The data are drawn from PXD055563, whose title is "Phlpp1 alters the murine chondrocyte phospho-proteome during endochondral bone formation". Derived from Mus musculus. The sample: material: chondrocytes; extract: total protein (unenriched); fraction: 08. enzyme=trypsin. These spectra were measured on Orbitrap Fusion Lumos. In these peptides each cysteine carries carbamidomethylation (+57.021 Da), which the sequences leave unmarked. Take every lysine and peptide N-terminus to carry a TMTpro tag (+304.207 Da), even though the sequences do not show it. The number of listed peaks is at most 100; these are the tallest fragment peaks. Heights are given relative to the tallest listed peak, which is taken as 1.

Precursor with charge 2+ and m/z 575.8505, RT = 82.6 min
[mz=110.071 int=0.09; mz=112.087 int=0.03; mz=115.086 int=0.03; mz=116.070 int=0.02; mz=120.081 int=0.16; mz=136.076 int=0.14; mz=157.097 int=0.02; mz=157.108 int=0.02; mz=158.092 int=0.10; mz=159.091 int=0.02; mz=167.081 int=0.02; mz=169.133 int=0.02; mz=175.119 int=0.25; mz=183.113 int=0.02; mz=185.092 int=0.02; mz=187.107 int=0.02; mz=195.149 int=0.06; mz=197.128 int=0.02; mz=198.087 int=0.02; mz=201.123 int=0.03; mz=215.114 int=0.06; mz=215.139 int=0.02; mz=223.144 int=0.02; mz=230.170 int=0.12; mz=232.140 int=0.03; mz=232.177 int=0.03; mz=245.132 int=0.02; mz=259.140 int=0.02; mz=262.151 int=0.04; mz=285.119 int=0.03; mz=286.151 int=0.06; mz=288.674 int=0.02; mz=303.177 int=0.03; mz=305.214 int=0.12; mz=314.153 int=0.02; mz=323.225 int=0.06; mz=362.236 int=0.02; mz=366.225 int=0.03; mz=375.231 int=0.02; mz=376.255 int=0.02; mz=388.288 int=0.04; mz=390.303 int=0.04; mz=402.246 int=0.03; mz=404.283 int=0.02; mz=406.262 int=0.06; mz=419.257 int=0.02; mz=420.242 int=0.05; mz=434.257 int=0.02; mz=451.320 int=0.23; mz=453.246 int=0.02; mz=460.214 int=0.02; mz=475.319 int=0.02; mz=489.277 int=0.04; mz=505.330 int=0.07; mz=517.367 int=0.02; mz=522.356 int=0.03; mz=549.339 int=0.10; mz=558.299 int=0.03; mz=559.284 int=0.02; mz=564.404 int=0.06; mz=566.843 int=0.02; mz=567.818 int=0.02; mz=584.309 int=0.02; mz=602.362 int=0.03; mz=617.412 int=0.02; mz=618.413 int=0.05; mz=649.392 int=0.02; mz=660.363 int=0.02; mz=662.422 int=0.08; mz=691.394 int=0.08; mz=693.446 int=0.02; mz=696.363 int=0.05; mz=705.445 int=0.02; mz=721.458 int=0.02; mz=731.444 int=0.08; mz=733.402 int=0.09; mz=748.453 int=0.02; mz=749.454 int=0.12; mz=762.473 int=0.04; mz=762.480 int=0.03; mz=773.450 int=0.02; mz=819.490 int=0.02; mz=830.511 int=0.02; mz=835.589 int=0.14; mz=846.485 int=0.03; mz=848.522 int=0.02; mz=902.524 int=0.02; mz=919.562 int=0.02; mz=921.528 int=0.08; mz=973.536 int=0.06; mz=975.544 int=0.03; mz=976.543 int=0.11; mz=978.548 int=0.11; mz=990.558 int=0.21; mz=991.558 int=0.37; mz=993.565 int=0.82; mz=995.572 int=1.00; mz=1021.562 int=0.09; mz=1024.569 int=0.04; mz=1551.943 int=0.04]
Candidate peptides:
1. LMLSVAGR, secure
Formula: C44[13C]7H92N12[15N]2O13S | Monoisotopic mass: 1149.6865 Da | Error: -0.0 ppm | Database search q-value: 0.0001 | From protein: Collagen alpha-1(XVI) chain (Col16a1, Q8BLX7) | Organism: Mus musculus
What each peak is: 175.119: y1; 232.140: y2; 303.177: y3; 402.246: y4; 489.277: y5; 602.362: y6; 733.402: y7; 549.339: b2; 662.422: b3; 749.454: b4; 848.522: b5; 919.562: b6; 157.108: y1-18; 158.092: y1-17; 215.114: y2-17; 286.151: y3-17; 731.444: b4-18; 830.511: b5-18; 390.303: a1; 721.458: a4; 566.843: prec-18(2+); 112.087: immonium R-17; 305.214: intact tag